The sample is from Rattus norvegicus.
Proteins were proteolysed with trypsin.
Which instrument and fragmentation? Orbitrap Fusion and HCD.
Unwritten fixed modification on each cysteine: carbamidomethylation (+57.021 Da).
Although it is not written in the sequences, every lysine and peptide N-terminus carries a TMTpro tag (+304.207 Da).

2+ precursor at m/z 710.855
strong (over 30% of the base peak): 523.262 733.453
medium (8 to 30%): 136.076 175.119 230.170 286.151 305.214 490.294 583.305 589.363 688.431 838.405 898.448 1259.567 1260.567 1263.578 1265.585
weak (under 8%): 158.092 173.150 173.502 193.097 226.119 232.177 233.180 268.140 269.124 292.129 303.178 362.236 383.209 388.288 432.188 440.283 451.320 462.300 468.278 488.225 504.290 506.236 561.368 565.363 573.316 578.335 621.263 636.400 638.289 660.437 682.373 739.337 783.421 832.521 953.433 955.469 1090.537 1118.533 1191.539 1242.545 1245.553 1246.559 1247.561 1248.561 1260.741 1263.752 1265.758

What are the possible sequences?
1) YDVTDGYQR (99%)

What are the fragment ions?
y(4)+	523.262
y(7)+	838.405
y(1)+	175.119
b(2)+	583.305
Imm-Y	136.076
b(5)+	898.448
y(2)-NH3+	286.151
cleaved tag	305.214
b(3)+	682.373
b(6)+	955.469
b(1)+	468.278
y(8)+	953.433
y(1)-NH3+	158.092
y(4)-NH3+	506.236
a(1)+	440.283
y(6)+	739.337
y(5)+	638.289
y(2)+	303.178
a(7)+	1090.537
y(5)-NH3+	621.263
b(4)+	783.421
YQ internal	292.129
b(7)+	1118.533
Probable second peptide in the scan: GQVVPANK, 2+, precursor 710.94. Ions: y(1)+ 451.320, b(2)+ 490.294, y(2)+ 565.363, b(3)+ 589.363, y(3)+ 636.400, b(4)+ 688.431, y(4)+ 733.453, y(5)+ 832.521